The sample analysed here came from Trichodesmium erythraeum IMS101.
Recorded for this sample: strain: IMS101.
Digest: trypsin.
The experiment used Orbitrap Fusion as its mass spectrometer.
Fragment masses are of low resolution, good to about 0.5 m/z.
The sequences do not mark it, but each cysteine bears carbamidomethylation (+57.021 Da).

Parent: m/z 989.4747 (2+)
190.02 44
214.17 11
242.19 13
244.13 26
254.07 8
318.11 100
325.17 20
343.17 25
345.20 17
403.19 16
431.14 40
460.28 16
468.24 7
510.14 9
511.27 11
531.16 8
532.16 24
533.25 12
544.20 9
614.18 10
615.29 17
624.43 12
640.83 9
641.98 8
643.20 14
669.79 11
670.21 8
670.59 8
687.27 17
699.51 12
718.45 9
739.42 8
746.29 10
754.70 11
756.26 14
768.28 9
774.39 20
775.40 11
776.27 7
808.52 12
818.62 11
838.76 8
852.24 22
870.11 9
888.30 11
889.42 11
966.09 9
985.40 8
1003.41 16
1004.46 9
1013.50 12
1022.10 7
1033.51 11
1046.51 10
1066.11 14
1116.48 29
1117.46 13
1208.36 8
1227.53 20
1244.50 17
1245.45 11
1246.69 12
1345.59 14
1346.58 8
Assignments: 190.02 is b1; 244.13 is y2; 318.11 is b2; 345.20 is y3; 403.19 is a3; 431.14 is b3; 460.28 is y4; 532.16 is b4; 615.29 is b5-H2O; 687.27 is y6; 774.39 is y7; 775.40 is y7 M+1; 888.30 is y8; 985.40 is y9-H2O; 1003.41 is y9; 1004.46 is y9 M+1; 1116.48 is y10; 1117.46 is y10 M+1; 1227.53 is y11-NH3; 1244.50 is y11; 1245.45 is y11 M+1; 1345.59 is y12; 1346.58 is y12 M+1
Possible identities:
1. (ac)-M(ox)QLTTTQLDNSNIDTPK: secure
Mods: acetylation on the N-terminus and oxidation on M1; Chemical formula: C81H136N22O33S; Precursor mass error: -0.6 ppm; Intensity explained: 53%; Backbone bonds with an ion: 14 of 16; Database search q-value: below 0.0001; Species: Trichodesmium erythraeum; Precursor neutral mass: 1976.935 Da